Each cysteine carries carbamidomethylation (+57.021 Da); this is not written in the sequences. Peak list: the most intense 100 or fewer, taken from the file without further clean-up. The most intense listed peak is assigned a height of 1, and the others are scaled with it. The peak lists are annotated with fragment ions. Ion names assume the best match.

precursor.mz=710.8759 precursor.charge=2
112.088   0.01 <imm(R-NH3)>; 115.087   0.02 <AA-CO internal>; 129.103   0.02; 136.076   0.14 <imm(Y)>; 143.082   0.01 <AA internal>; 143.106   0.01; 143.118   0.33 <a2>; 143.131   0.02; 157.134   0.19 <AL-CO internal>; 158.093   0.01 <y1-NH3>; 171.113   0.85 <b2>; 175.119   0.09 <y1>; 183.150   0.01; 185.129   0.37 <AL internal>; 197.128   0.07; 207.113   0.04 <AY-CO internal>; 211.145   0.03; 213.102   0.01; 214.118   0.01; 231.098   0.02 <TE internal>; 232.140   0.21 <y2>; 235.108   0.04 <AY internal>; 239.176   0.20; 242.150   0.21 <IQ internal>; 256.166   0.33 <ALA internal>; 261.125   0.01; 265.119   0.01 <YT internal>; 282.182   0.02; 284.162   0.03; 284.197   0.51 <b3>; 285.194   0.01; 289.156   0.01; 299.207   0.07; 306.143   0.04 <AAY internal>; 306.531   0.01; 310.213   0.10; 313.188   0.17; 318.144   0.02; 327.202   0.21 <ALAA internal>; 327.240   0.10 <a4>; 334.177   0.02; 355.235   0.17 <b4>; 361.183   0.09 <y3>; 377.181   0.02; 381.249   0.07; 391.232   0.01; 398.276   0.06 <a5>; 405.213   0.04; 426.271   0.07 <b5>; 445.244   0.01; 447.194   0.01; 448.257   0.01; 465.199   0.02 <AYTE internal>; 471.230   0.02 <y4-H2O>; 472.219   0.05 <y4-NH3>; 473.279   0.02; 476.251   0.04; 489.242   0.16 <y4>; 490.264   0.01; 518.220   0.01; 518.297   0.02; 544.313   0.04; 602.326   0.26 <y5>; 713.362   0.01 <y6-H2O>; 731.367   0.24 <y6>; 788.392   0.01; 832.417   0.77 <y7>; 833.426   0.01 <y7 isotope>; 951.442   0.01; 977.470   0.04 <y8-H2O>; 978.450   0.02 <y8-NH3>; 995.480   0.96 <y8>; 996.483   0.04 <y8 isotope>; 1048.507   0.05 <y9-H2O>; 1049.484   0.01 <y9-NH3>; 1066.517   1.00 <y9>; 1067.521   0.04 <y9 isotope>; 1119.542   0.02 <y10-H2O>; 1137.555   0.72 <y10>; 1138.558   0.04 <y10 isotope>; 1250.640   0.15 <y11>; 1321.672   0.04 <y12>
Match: VALAAYTEIQEGR 0.99
Modifications: none
Precursor error: +1.0 ppm
Backbone bonds with an ion: 12 of 12

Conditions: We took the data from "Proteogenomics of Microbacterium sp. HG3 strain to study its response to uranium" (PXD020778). The sample derives from Microbacterium sp. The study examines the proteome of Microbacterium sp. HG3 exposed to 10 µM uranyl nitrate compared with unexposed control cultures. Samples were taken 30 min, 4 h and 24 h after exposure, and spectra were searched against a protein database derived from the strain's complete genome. Sample conditions: strain: HG3. Digestion protease: trypsin. Measurements were performed with Q Exactive HF as the instrument.